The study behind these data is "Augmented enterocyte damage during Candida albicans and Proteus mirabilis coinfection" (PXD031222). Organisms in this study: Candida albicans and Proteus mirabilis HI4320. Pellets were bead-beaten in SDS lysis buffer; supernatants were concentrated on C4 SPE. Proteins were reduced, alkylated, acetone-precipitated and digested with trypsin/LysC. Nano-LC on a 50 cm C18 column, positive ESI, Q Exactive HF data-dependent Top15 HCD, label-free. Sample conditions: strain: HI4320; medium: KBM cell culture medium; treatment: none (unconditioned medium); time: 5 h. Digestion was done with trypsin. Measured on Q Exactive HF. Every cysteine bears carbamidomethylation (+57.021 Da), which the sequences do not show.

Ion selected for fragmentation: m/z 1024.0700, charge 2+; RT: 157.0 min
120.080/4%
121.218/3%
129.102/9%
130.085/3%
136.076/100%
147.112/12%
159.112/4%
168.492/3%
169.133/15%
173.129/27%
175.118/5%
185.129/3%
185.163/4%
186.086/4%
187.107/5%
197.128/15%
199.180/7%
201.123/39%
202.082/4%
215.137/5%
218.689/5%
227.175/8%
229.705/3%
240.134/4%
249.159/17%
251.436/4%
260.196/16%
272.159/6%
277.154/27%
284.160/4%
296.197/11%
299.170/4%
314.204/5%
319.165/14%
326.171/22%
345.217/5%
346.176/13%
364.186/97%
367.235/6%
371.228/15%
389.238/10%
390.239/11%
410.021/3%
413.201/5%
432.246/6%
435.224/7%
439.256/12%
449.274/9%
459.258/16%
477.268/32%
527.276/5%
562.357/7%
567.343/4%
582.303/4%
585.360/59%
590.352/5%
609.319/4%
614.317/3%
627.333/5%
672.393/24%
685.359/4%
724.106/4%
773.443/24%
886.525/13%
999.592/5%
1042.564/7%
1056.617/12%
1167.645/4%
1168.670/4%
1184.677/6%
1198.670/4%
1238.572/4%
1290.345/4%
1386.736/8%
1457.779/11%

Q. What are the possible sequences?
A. SLYLIASDQGLLTSPVELK [almost certain, 99%]

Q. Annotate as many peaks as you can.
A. 136.076: imm. Y, 364.186: b3, 585.360: y5, 201.123: b2, 477.268: b4, 277.154: LY internal, 173.129: a2, 672.393: y6, 773.443: y7, 326.171: PVE internal, 249.159: LY-CO internal, 459.258: b4-H2O, 260.196: y2, 371.228: y3-H2O, 197.128: PV internal, 169.133: PV-CO internal, 886.525: y8, 346.176: b3-H2O, 147.112: y1, 1056.617: y10, 439.256: PVEL internal, 1457.779: y14, 390.239: LYL internal, 389.238: y3, 449.274: a4, 129.102: y1-H2O, 1386.736: y13, 227.175: LI internal, 199.180: LI-CO internal, 562.357: a5, 1184.677: y11, 272.159: IAS internal, 413.201: SPVE internal, 999.592: y9, 215.137: LT internal, 590.352: b5, 284.160: SPV internal, 1167.645: y11-NH3, 567.343: y5-H2O, 685.359: y13-NH3^2, 186.086: QG internal, 299.170: QGL internal, 130.085: y1-NH3, 185.129: IA internal

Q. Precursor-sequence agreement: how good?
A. From the calculated m/z, 1024.0697, an error of +0.3 ppm follows.

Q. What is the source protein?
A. Cell division protein FtsP (ftsP, B4F2J0, Proteus mirabilis), residues 253 to 271.

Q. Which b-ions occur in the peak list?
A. b2, b3, b4 and b5.

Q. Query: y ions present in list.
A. y1, y2, y3, y5, y6, y7, y8, y9, y10, y11, y13 and y14.